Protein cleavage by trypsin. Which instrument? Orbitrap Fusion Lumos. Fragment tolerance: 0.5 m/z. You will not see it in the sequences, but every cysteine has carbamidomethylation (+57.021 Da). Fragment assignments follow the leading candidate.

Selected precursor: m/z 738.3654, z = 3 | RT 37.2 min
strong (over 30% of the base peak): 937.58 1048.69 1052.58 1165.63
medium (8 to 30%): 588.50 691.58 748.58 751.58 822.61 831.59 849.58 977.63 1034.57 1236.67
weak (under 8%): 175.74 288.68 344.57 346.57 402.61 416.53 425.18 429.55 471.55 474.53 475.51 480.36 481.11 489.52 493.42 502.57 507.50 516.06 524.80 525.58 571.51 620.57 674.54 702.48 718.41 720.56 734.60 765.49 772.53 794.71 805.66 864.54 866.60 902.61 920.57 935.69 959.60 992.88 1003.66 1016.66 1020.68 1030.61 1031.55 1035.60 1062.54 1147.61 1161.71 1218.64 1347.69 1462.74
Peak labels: 474.53 is y3; 588.50 is y4; 751.58 is y5; 822.61 is y6; 937.58 is y7; 1052.58 is y8; 1165.63 is y9; 1236.67 is y10; 507.50 is b4; 620.57 is b5; 691.58 is b6; 748.58 is b7; 849.58 is b8; 977.63 is b9; 1048.69 is b10; 1161.71 is b11; 1462.74 is b14; 571.51 is y4-NH3; 734.60 is y5-NH3; 920.57 is y7-NH3; 831.59 is b8-H2O; 959.60 is b9-H2O; 480.36 is b9-H2O++; 720.56 is a7; 475.51 is y3 isotope
Possible sequences:
1. KFACLAGTQAIDDAYNWIR (prob. 0.99)
PTMs: only the fixed ones
Precursor mass error: +0.4 ppm
Bonds covered: 13 of 18
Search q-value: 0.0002
Order not fixed by the main ion series: K1-C4, W17-R19